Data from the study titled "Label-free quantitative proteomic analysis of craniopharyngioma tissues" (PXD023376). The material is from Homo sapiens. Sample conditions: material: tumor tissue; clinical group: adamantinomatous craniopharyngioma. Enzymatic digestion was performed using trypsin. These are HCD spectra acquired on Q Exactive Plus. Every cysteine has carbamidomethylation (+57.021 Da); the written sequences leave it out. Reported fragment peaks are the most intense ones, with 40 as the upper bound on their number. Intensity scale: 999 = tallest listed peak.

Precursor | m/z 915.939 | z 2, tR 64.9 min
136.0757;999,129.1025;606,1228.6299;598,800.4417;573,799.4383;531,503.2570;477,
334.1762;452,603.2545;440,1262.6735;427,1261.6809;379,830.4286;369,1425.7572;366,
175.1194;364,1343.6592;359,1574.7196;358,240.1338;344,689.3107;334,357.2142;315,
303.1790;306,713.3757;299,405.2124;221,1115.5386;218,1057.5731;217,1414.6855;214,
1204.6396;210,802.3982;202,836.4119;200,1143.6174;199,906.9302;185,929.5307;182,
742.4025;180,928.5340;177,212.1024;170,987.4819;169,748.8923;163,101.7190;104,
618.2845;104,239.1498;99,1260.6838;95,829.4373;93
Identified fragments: 175.12 (y1), 303.18 (y2), 503.26 (y4), 618.28 (y5), 689.31 (y6), 802.40 (y7), 987.48 (y9), 1115.54 (y10), 1228.63 (y11), 1343.66 (y12), 1414.69 (y13), 1574.72 (y14), 603.25 (b5), 239.15 (b2-H2O), 240.13 (b2-NH3), 906.93 (parent-H2O²⁺)
Best match: KQCAN[Deamidated]LQNAIADAEQR
Confidence in the match: secure
PTMs: deamidation on N5; Elemental formula: C73H123N25O28S; Calculated monoisotopic mass: 1829.8690 Da; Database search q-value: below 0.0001; Source protein: Keratin, type II cytoskeletal 5 (KRT5, P13647); Protein positions: 405-420; Stretches of unproven order: K1-Q2, N8-A9, A13-E14